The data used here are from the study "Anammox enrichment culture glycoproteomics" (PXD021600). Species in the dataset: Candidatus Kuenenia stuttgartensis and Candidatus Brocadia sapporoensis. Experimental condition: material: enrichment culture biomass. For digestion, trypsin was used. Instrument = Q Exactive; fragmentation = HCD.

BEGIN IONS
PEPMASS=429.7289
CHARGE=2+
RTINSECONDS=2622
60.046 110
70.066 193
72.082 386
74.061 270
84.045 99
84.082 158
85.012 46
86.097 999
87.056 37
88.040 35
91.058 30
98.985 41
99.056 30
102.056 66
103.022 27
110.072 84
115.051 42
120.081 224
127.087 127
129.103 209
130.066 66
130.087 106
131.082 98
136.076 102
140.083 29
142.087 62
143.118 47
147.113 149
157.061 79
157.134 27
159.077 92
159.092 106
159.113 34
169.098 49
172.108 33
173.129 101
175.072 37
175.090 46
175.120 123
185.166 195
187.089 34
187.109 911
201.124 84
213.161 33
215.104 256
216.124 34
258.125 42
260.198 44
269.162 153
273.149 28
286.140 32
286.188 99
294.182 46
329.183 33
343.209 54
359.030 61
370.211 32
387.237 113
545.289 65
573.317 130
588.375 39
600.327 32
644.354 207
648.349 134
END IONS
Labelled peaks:
y2	286.188
y3	387.237
y4	573.317
y5	644.354
b2	215.104
b3	286.140
y1-NH3	172.108
y2-NH3	269.162
y3-NH3	370.211
a1	88.040
a2	187.109
immonium P	70.066
immonium V	72.082
immonium T	74.061
immonium W	159.092
Call: DVAWTPR(me)
Match confidence: 80%
Not ruled out: something unlisted (20%)